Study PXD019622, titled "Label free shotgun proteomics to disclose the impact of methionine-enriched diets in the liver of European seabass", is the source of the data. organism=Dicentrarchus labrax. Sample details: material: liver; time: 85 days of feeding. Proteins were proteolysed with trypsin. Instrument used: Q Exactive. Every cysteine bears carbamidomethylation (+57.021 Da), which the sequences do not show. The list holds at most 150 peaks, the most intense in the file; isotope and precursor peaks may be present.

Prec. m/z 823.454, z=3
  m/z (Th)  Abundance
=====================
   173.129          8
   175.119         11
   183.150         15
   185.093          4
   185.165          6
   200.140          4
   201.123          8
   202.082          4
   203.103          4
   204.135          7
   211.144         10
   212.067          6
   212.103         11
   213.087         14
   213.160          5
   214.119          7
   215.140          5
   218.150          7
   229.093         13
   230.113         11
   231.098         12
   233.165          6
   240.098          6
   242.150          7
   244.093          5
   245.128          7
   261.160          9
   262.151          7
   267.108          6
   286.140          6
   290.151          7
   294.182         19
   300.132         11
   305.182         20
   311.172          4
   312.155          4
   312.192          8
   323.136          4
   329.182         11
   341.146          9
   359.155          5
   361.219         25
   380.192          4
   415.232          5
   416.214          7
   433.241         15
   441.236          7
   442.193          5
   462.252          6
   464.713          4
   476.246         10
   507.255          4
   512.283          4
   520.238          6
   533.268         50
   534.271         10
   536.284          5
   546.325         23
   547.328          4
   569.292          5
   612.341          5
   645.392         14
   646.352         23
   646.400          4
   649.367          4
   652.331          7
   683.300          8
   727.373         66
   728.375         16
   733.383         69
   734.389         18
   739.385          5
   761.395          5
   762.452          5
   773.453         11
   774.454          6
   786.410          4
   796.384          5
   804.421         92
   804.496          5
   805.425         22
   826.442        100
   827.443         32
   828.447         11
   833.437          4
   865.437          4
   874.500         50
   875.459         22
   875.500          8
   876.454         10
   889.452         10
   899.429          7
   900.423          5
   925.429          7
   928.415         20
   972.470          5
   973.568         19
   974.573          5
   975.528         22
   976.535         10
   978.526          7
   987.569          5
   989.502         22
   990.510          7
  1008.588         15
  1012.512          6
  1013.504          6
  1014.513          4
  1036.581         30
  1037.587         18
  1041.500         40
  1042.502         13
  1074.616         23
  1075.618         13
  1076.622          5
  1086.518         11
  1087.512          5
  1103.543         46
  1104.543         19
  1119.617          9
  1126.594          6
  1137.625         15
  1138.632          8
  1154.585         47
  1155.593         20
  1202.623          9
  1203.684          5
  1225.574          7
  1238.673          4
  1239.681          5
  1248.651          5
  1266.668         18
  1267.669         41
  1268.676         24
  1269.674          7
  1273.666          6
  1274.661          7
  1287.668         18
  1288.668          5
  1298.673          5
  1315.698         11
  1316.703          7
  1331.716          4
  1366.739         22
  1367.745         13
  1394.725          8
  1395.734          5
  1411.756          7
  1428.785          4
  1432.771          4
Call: VALRGDDVPLTEQTVTQVLQSAK
P(correct): 99%
Modifications: none
Chemical formula: C106H182N30O37
Intensity explained: 39%
Bonds covered: 16 of 22
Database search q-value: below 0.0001
Measured neutral mass: 2467.340 Da
Order not shown by the fragments: V1-D6, A22-K23
Assigned peaks: [(826.442, "b8"), (727.373, "b7"), (874.500, "y8"), (827.443, "b8 M+1"), (1036.581, "b10"), (1074.616, "y10"), (546.325, "y5"), (1366.739, "a13"), (305.182, "y3"), (973.568, "y9"), (294.182, "int PLT-H2O"), (1037.587, "b10 M+1"), (1266.668, "b12"), (728.375, "b7 M+1"), (433.241, "y4"), (1137.625, "b11"), (1008.588, "a10"), (645.392, "y6"), (1367.745, "a13 M+1"), (1075.618, "y10 M+1"), (329.182, "int QTV"), (773.453, "y7"), (828.447, "b8 M+2"), (1119.617, "b11-H2O"), (341.146, "int TEQ-H2O"), (312.192, "int PLT"), (201.123, "y2-NH3"), (1138.632, "b11 M+1"), (875.500, "y8 M+1"), (1394.725, "b13"), (416.214, "y4-NH3"), (218.150, "y2"), (441.236, "int PLTE"), (774.454, "y7 M+1"), (462.252, "b9 2+"), (1248.651, "b12-H2O"), (974.573, "y9 M+1"), (569.292, "int PLTEQ"), (612.341, "b6"), (1395.734, "b13 M+1"), (359.155, "int TEQ"), (739.385, "b14-H2O 2+"), (415.232, "y4-H2O"), (1239.681, "a12 M+1"), (1076.622, "y10 M+2"), (1238.673, "a12"), (547.328, "y5 M+1"), (311.172, "int QTV-H2O"), (1331.716, "y12"), (646.400, "y6 M+1"), (1432.771, "y13"), (200.140, "y2-H2O"), (312.155, "int DVP")]